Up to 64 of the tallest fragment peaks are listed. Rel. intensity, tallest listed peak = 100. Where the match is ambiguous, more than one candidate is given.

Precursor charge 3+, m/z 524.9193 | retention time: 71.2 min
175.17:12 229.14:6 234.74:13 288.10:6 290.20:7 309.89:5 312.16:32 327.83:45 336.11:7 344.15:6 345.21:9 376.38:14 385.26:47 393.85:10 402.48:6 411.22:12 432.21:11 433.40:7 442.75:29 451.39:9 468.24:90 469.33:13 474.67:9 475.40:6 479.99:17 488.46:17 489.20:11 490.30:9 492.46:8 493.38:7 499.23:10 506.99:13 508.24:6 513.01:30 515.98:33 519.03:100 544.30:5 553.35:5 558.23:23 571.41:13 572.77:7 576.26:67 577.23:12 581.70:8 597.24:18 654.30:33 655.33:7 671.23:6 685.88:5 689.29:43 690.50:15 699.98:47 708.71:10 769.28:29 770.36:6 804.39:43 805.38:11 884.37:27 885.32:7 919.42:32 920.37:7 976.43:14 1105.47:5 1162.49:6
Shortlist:
#1 (tmt)-SDGSLDDGEGVHR	0.99
Precursor error: -1.1 ppm
Matched intensity: 81%
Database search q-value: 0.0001
Residues whose order the peaks leave open: S1-D2
Assigned peaks: [(519.03, "precursor-H2O 3+"), (468.24, "y4"), (576.26, "b4"), (385.26, "y7 2+"), (699.98, "b12 2+"), (327.83, "y6 2+"), (689.29, "b5"), (804.39, "b6"), (654.30, "y6"), (919.42, "b7"), (312.16, "y2"), (442.75, "y8 2+"), (769.28, "y7"), (884.37, "y8"), (558.23, "b4-H2O"), (597.24, "y5"), (479.99, "b8-H2O 2+"), (376.38, "y7-H2O 2+"), (976.43, "b8"), (234.74, "y4 2+"), (571.41, "y11 2+"), (469.33, "y4 isotope"), (175.17, "y1"), (411.22, "y3"), (577.23, "b4 isotope"), (805.38, "b6 isotope"), (432.21, "b2"), (489.20, "b3"), (499.23, "y9 2+"), (393.85, "b6-H2O 2+"), (345.21, "b5 2+"), (451.39, "b7-H2O 2+"), (581.70, "b10 2+"), (885.32, "y8 isotope"), (655.33, "y6 isotope"), (920.37, "b7 isotope"), (572.77, "b10-H2O 2+"), (770.36, "y7 isotope"), (1162.49, "b10"), (1105.47, "b9"), (553.35, "b9 2+"), (544.30, "b9-H2O 2+")]

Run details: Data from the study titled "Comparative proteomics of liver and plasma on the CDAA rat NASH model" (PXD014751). Organism(s): Rattus norvegicus. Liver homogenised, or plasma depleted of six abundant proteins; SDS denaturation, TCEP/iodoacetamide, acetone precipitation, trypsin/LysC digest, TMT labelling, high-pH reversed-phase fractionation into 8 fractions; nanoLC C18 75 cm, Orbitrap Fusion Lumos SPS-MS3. Experimental condition: strain: Han Wistar (RjHan:WI); time: 12 weeks on diet; diet: CDAA and CSAA animals mixed in one TMT plex. Digestion protease: trypsin. How were the spectra acquired? On Orbitrap Fusion Lumos, using CID. Fragment masses are of low resolution, good to about 0.5 m/z.